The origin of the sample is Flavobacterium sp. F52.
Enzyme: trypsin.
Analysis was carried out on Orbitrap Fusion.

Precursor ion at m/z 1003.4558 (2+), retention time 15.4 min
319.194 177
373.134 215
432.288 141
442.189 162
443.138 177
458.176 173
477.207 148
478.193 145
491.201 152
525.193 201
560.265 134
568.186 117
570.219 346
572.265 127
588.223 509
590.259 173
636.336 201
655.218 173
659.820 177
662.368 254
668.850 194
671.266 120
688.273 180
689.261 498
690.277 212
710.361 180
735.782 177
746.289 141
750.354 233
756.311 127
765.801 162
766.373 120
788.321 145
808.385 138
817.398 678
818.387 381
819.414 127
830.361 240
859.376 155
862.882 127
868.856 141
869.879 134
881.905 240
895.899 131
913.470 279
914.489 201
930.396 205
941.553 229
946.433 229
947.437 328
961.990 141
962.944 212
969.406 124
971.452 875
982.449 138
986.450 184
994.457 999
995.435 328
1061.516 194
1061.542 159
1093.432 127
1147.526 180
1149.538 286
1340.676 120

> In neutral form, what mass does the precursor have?
A neutral mass of 2004.897 Da follows from (m/z − 1.00728) × 2.

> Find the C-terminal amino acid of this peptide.
Lysine, written K.

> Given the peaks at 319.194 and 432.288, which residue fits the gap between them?
Taking the difference yields 113.094, in agreement with leucine or isoleucine (L/I), residue mass 113.084.

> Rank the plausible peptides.
NEESQTGLSM[+15.9949]GGHTEITAK
Reliability: 99%

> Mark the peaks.
319.194 = y3 | 373.134 = b3 | 432.288 = y4 | 443.138 = b4-NH3 | 570.219 = b5-H2O | 588.223 = b5 | 662.368 = y6 | 671.266 = b6-H2O | 689.261 = b6 | 746.289 = b7 | 808.385 = y16-H2O^2 | 817.398 = y16^2 | 859.376 = b8 | 881.905 = y17^2 | 913.470 = y9 | 930.396 = b18^2 | 946.433 = y18^2 | 971.452 = p-CH4SO^2 | 994.457 = p-H2O^2 | 1093.432 = b10 | 1147.526 = y11

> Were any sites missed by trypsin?
No missed sites.